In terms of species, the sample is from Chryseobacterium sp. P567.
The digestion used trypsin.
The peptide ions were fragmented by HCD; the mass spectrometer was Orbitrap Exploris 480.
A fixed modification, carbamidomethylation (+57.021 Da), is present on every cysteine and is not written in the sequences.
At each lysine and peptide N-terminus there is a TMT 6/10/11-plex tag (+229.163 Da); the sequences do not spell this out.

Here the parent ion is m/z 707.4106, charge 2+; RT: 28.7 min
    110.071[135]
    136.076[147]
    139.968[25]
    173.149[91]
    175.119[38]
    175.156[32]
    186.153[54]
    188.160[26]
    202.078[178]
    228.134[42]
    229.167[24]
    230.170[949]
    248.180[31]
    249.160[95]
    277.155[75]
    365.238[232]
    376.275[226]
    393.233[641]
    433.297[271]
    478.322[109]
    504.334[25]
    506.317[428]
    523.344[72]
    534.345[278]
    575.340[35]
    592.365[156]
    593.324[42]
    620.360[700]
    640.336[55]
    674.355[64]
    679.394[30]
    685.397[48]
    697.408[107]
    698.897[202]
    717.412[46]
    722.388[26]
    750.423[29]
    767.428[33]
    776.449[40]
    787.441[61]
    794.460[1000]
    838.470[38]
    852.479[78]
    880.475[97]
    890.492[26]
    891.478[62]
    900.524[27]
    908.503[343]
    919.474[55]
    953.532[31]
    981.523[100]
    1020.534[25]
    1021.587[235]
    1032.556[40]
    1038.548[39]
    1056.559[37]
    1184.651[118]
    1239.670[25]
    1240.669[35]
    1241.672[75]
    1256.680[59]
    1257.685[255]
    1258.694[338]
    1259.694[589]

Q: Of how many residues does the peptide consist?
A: Its length is 8 residues.

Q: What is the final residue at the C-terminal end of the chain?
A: Lysine (K)

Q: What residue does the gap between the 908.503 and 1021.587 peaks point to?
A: The peaks are 113.084 apart, matching leucine or isoleucine (L/I) with residue mass 113.084.

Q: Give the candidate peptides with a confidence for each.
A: YLNPYTGK [firm, 99%]

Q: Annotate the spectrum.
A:
136.076: imm Y
228.134: internal-LN
230.170: whole tag
365.238: a1
376.275: y1
393.233: b1
433.297: y2
478.322: a2
506.317: b2
534.345: y3
592.365: a3
620.360: b3
679.394: y4-18
697.408: y4
698.897: precursor-17^2
717.412: b4
776.449: y5-18
794.460: y5
852.479: a5
880.475: b5
890.492: y6-18
891.478: y6-17
908.503: y6
953.532: a6
981.523: b6
1020.534: b7-18
1021.587: y7
1038.548: b7